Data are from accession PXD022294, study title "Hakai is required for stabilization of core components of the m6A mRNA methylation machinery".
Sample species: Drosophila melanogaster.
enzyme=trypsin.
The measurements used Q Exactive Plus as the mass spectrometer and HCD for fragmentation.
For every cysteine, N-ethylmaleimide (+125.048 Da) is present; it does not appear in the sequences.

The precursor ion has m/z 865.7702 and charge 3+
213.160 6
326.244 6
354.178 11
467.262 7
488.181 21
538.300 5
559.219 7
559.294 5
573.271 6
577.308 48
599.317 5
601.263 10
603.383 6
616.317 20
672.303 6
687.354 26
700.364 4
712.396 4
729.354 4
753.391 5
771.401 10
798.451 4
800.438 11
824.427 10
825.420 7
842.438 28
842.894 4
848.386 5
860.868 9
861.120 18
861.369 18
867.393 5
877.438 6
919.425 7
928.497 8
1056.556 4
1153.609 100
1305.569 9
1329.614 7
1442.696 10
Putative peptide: AITGQQTAAPNM[Oxidation]Q[Deamidated]IPGAQIAGGAQQR - low, 45%; or AITGQQTAAPN[Deamidated]M[Oxidation]QIPGAQIAGGAQQR - low, 40%
Protein's organism: Drosophila melanogaster; Observed mass: 2594.289 Da
Marked peaks (first sequence): y12 (1153.609), y12^2+ (577.308), b9 (842.438), y7 (687.354), internal PNM[Oxidation]Q[Deamidated] (488.181), y6 (616.317), y8 (800.438), internal AAPN (354.178), internal PNM[Oxidation]Q[Deamidated]I (601.263), b8 (771.401), b9-H2O (824.427), b14 (1442.696), y9 (928.497), b13 (1329.614), internal PGAQI (467.262), y17^2+ (877.438), b8-H2O (753.391), y5 (559.294), internal PGAQIA (538.300), b6 (599.317), y11 (1056.556), b7 (700.364)